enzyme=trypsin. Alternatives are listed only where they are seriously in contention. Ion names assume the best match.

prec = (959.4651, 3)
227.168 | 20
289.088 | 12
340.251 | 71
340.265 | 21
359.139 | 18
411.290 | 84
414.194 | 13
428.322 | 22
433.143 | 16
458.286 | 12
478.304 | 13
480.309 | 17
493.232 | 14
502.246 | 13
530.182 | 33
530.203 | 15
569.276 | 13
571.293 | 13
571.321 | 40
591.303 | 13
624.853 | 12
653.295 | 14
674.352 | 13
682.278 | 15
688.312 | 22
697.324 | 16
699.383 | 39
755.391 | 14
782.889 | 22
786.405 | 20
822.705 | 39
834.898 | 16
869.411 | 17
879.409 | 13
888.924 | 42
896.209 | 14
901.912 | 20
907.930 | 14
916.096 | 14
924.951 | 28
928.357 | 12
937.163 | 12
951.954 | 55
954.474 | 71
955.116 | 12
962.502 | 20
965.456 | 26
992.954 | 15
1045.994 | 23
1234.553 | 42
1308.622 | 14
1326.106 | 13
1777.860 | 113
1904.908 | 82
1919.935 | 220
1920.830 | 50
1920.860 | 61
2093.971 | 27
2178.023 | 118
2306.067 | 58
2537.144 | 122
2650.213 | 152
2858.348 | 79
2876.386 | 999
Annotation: 478.304 -> y4; 782.889 -> y14^2; 888.924 -> y16^2 +PD; 1904.908 -> y18 +GA; 1045.994 -> y20^2 +GE; 2178.023 -> y21 +S; 2306.067 -> y22 +Q; 2537.144 -> y24 +AC(cam); 2650.213 -> y25 +I; 340.265 -> b3 +LLI; 411.290 -> b4 +A; 571.321 -> b5 +C(cam); 699.383 -> b6 +Q; 786.405 -> b7 +S; 954.474 -> b9-H2O; 2876.386 -> parent
Putative peptide: LLIAC(cam)QSGEGAPDMADIEIGHYGAFLK
Estimated probability: 90%
Modifications: carbamidomethylation on C5
Formula: C127H198N32O40S2
Calculated mass: 2875.3885 Da
Precursor mass error: -5.2 ppm
Intensity explained: 58%
Bond coverage: 10 of 26
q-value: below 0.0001